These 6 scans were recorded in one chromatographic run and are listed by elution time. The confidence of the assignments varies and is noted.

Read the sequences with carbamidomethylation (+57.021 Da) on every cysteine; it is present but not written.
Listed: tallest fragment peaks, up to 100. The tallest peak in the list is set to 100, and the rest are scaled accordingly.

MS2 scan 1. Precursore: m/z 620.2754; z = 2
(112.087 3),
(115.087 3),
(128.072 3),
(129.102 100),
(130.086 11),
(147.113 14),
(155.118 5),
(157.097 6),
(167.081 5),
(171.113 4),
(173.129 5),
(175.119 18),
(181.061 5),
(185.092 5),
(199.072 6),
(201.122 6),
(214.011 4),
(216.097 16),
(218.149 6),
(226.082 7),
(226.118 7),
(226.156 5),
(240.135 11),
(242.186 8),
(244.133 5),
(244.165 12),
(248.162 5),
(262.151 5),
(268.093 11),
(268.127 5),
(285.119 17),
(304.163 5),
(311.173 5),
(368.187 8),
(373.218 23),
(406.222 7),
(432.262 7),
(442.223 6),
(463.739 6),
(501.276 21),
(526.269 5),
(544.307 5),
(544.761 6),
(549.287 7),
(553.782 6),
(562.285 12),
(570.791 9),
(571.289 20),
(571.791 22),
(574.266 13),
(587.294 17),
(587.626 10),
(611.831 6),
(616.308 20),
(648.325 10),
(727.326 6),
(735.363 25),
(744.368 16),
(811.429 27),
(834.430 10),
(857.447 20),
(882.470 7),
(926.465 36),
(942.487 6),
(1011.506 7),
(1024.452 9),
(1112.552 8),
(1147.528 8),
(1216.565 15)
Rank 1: SQS[+79.9663]LQDQPTR (high)
Fragment ions: y8-98 926.465, y3 373.218, parent-98^2+i 571.791, y4 501.276, parent-98^2 571.289, y7 857.447, y5 616.308, y1 175.119, b3-98 285.119, b2 216.097, y6 744.368, y8 1024.452, b2-17 199.072, y8-98^2 463.739, imm R-17 112.087
Another precursor seems to contribute: KTEAPAAAGPEAK [z=2] - y1 147.113, y2 218.149, y9 811.429, y10 882.470, y11 1011.506, y12 1112.552

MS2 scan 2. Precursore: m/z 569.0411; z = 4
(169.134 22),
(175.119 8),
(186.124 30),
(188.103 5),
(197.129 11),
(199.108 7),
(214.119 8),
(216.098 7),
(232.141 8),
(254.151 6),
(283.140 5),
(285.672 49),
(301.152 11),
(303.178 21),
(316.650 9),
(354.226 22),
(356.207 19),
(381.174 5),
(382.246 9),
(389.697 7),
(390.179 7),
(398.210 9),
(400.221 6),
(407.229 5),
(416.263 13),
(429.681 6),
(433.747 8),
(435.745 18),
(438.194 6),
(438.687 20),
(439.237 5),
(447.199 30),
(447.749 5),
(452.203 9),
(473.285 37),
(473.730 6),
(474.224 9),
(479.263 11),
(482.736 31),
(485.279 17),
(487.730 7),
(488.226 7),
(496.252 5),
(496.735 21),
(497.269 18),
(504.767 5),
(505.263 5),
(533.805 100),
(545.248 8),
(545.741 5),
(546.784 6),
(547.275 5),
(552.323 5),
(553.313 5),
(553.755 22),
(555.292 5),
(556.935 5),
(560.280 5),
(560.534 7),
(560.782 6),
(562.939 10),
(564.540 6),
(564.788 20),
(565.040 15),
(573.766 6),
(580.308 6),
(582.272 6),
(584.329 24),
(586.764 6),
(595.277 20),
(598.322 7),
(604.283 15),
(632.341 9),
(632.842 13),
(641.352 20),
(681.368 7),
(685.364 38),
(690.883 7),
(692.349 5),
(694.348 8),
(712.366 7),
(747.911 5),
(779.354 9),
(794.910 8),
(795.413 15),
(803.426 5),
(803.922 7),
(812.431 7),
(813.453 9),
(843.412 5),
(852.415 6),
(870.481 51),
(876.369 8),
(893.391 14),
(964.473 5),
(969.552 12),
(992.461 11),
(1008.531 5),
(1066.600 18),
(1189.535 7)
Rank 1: VM[+15.9949]ATFTEFYTTLLGFVNFR (low)
Fragment ions: y9^2 533.805, y10^2 584.329, parent-17^4 564.788, y9 1066.600, y13-17^2 795.413, parent-17^4+i 565.040, y1 175.119, y13-18^2 794.910, b10-18 1189.535, y13^2 803.922, b3-64 254.151, parent-18^4 564.540

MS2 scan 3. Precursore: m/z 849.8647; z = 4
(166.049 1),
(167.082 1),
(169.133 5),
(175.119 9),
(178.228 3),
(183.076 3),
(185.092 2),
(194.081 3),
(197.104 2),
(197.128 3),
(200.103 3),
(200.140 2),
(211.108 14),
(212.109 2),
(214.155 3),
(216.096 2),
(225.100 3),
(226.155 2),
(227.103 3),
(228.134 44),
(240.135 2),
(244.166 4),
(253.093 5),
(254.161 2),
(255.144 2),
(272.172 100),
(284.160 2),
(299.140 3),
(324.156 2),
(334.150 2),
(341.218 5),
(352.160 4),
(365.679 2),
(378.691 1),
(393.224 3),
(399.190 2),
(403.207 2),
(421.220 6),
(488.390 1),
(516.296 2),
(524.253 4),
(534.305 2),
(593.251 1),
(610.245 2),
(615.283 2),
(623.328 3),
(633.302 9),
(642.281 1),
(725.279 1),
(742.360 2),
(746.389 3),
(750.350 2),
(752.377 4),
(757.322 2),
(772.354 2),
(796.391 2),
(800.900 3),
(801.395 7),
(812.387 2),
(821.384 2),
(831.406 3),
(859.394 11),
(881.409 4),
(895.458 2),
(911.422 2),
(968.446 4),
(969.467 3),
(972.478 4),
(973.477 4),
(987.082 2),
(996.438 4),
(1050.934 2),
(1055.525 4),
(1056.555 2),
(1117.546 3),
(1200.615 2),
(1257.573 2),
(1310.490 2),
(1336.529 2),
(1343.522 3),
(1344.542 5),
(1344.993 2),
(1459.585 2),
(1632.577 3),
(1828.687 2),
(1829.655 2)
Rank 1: VQIPVSHPDPEPVS[+79.9663]DNEDDSYDEEVHDPR (very low); else VQIPVS[+79.9663]HPDPEPVSDNEDDSYDEEVHDPR (very low); else VQIPVSHPDPEPVSDNEDDS[+79.9663]YDEEVHDPR (very low); else VQIPVSHPDPEPVSDNEDDSY[+79.9663]DEEVHDPR (very low)
Positional isomers that this scan does not fully resolve.
Fragment ions, taking the likeliest candidate: y2 272.172, b2 228.134, b2-17 211.108, internal PVSHPD 633.302, y1 175.119, internal PVSH 421.220, internal HD 253.093, internal PV-28 169.133, y11-17 1344.542, b3 341.218, internal VHD 352.160, y4 524.253, y8 996.438, y7 881.409, internal PV 197.128, internal SH 225.100, internal PE 227.103, y5 623.328, internal PVS 284.160, internal PEP 324.156, a2 200.140, y2-17 255.144, internal SH-28 197.104, y2-18 254.161, b2-17+i 212.109

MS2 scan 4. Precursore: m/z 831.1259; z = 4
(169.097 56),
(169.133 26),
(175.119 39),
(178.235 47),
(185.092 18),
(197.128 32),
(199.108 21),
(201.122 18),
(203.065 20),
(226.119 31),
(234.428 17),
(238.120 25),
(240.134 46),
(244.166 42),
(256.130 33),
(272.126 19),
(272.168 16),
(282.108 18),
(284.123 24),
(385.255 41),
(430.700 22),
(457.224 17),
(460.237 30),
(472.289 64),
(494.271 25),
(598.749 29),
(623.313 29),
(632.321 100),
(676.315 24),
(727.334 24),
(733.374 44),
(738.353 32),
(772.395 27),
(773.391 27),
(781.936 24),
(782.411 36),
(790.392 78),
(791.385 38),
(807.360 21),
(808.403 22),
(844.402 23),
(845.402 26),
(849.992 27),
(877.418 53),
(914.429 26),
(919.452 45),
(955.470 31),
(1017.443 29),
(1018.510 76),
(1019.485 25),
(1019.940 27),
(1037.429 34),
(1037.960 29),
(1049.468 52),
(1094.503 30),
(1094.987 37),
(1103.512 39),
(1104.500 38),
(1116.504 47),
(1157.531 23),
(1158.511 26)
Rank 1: SKKYS[+79.9663]DVEVPASVTGHSFASDGDSGTCSPLR (low); else S[+79.9663]KKYSDVEVPASVTGHSFASDGDSGTCSPLR (very low)
Positional isomers that this scan does not fully resolve.
Fragment ions, taking the likeliest candidate: y5 632.321, y7 790.392, b9-98 1018.510, y4 472.289, internal PA 169.097, y8 877.418, y10 1049.468, b9 1116.504, b8-98 919.452, y6 733.374, y3 385.255, y1 175.119, y22^2 1103.512, y22-17^2 1094.987, internal PAS 256.130, internal VP 197.128, y22-18^2 1094.503, b8-98^2 460.237, b8 1017.443, internal VP-28 169.133, internal PAS-18 238.120, b13-17^2 727.334, y8-17^2 430.700, b2-17 199.108, internal SD 203.065, internal SP 185.092, internal VT 201.122

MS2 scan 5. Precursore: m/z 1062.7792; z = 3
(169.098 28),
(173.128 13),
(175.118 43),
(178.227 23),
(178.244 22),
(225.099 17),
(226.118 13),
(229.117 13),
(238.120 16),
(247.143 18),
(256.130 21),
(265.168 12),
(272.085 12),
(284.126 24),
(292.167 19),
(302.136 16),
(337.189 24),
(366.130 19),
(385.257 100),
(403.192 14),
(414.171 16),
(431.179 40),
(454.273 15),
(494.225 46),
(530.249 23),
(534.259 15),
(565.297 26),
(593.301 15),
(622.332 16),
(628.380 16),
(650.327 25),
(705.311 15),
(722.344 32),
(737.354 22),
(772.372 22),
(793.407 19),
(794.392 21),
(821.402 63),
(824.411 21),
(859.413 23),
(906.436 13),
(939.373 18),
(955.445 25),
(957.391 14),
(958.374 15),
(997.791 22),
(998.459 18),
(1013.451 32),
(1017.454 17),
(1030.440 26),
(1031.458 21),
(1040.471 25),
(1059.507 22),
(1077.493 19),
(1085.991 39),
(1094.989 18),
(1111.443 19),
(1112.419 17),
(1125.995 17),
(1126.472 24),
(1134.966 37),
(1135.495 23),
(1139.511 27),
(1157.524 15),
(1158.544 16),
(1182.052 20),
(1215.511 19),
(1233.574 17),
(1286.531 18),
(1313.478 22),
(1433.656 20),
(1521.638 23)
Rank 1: KYSDVEVPASVTGHSFAS[+79.9663]DGDSGTCS[+79.9663]PLR (medium); else KYSDVEVPASVTGHS[+79.9663]FASDGDSGTCS[+79.9663]PLR (very low)
Positional isomers that this scan does not fully resolve.
Fragment ions, taking the likeliest candidate: y3 385.257, b7 821.402, b4 494.225, y1 175.118, internal SDVE 431.179, b6 722.344, a5 565.297, internal SDV-18 284.126, y8-98 859.413, b10-17^2 530.249, b10-17 1059.507, y7-98 772.372, y12-98 1313.478, internal PAS 256.130, y10-98 1031.458, internal YSD 366.130, y10-18 1111.443, a7 793.407, b2 292.167, y8-18 939.373, y10-17 1112.419, internal PAS-18 238.120, internal SDV 302.136, y4-98 454.273, b6-17 705.311, b5 593.301, y8 957.391

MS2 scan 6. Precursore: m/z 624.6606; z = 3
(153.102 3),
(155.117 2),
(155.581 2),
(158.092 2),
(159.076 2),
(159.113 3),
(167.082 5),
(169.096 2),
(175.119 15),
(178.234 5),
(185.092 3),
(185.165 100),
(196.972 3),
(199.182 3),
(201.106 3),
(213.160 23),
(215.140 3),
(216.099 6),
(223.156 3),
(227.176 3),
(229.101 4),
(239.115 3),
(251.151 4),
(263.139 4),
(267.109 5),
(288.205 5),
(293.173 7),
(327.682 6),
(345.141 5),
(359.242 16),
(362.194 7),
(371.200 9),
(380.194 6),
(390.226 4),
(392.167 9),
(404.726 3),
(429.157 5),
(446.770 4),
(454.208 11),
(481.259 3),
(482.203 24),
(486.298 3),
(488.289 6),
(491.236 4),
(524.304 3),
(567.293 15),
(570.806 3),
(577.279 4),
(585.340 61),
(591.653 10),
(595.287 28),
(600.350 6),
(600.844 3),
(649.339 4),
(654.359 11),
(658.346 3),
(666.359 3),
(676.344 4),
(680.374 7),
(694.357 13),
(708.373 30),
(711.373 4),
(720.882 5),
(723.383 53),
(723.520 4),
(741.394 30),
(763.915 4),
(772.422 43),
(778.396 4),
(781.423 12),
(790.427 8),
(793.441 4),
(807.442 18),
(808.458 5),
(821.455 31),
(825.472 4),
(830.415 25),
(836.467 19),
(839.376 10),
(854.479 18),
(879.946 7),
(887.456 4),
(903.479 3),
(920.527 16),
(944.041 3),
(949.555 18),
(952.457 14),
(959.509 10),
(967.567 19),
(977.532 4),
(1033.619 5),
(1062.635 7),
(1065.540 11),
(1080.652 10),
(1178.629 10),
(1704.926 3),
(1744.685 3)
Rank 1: LVSQEHLLLSS[+79.9663]PEALR (high)
Fragment ions: a2 185.165, y5 585.340, y7-98 741.394, y14^2 830.415, internal SQEH 482.203, b2 213.160, y9-98 967.567, y8-98 854.479, b7 807.442, b8 920.527, y3 359.242, y1 175.119, y8 952.457, b6 694.357, y14-98^2 781.423, y9 1065.540, y6-98 654.359, y10-98 1080.652, y7 839.376, y10 1178.629, y7-98^2 371.200, y15^2 879.946, y5^2 293.173, internal SQ 216.099, y4 488.289, internal EHL 380.194, y6-98^2 327.682, internal EH 267.109, y2 288.205, b9 1033.619, internal SQE 345.141, b6-18 676.344, internal HL 251.151, y11-18^2 649.339, internal LL-28 199.182, y11^2 658.346, internal HL-28 223.156, a6 666.359, internal LL 227.176, internal EH-28 239.115, y1-17 158.092

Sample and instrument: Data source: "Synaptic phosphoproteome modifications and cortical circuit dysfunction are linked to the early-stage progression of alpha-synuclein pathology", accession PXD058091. Species sampled: Mus musculus. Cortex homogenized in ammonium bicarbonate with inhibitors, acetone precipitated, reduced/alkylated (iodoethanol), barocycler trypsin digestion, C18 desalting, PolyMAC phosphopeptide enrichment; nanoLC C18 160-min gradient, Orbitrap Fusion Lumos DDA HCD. The sample: strain: C57; material: sensorimotor cortex homogenate; treatment: monomeric alpha-synuclein (control); time: 3 months post-injection; extract: phosphopeptide enrichment (PolyMAC). Enzymatic digestion was performed using trypsin. Recorded with HCD fragmentation (instrument: Orbitrap Fusion Lumos).